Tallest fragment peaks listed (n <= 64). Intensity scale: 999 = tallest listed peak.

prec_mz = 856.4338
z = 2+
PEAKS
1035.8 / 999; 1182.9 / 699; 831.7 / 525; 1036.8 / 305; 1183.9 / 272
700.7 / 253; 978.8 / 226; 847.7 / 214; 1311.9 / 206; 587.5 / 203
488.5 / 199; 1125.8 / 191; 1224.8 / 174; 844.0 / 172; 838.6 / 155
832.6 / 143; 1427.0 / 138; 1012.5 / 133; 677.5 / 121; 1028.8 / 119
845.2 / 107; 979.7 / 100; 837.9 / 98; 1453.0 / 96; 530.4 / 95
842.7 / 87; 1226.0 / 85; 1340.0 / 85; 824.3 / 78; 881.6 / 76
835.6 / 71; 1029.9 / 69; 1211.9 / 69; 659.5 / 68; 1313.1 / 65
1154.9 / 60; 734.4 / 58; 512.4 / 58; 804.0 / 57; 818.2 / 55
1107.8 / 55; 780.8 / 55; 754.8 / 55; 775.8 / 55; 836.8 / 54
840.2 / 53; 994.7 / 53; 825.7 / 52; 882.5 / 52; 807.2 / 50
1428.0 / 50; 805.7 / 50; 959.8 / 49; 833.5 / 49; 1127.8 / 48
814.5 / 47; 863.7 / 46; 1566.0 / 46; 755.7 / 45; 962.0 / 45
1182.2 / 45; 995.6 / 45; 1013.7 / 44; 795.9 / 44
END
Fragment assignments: y4 488.5 | y5 587.5 | y6 700.7 | y7 831.7 | y8 978.8 | y9 1035.8 | y10 1182.9 | y11 1311.9 | y12 1427.0 | y14++ 807.2 | b5 530.4 | b6 677.5 | b7 734.4 | b8 881.6 | b9 1012.5 | b10 1125.8 | b11 1224.8 | b13 1453.0 | b14 1566.0 | b5-H2O 512.4 | b6-H2O 659.5 | b8-H2O 863.7 | b9-H2O 994.7 | b10-H2O 1107.8 | p-H2O++ 847.7 | y7 13C 832.6 | b8 13C 882.5 | y8 13C 979.7 | b9 13C 1013.7 | y9 13C 1036.8 | y10 13C 1183.9 | y11 13C 1313.1 | y12 13C 1428.0
Ranked matches:
1. VGEDEFGFMLVDILK, 0.99
Mods: none | Precursor error: -0.5 ppm | Bond coverage: 12 of 14 | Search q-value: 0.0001 | Observed mass: 1710.853 Da

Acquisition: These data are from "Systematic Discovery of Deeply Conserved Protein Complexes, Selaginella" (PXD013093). Source organism: Selaginella moellendorffii. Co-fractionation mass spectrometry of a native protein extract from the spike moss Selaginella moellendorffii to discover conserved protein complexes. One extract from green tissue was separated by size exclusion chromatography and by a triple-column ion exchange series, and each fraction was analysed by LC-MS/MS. Recorded for this sample: run type: fraction series; material: green tissue; extract: native protein extract, size exclusion chromatography; fraction: SEC fraction 20. The digestion used trypsin. Instrument of acquisition: Orbitrap Fusion Lumos. Fragments were measured at unit resolution, so match them within 0.5 m/z.